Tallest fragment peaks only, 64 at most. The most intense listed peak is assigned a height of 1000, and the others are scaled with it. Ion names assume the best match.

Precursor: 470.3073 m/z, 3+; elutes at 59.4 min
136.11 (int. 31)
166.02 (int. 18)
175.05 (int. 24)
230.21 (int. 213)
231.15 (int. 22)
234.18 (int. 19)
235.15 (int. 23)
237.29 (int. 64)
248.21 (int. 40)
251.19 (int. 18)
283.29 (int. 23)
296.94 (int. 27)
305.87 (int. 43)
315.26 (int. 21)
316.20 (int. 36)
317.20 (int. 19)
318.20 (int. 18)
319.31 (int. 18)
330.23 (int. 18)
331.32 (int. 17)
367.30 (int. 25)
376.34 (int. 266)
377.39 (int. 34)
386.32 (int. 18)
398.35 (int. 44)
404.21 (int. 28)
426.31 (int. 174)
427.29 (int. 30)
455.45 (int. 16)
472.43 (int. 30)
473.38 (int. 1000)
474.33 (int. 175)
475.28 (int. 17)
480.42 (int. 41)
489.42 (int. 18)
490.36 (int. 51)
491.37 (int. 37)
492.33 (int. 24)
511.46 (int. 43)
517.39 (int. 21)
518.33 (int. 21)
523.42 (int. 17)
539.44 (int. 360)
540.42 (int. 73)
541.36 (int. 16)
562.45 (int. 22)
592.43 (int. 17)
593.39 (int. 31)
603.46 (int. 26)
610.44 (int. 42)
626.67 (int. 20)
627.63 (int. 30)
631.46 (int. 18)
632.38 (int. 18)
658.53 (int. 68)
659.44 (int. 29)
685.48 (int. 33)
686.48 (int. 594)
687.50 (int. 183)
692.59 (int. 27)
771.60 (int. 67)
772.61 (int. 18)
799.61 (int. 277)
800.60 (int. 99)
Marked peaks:
y2: 473.38
b4: 686.48
b3: 539.44
b5: 799.61
y1: 376.34
b4 M+1: 687.50
y2 M+1: 474.33
b2: 426.31
b5 M+1: 800.60
b3 M+1: 540.42
a2: 398.35
a3: 511.46
y3: 610.44
y1 M+1: 377.39
y3-NH3: 593.39
b2 M+1: 427.29
b7 2+: 517.39
Match: [+229.1629]-PVIFLHPK[+229.1629]
Assignment confidence: 99%
Other contenders: -
Monoisotopic mass: 1407.9008 Da
Share of listed intensity explained: 70%
Backbone bonds with an ion: 6 of 7
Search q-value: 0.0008
Species: Homo sapiens
Observed mass: 1407.900 Da
Order not fixed by the main ion series: P1-V2

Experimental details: Organism(s): Homo sapiens. Digestion: trypsin. Mass spectrometer: Orbitrap Fusion. Fragmentation method: HCD. Fragments were measured at unit resolution, so match them within 0.5 m/z.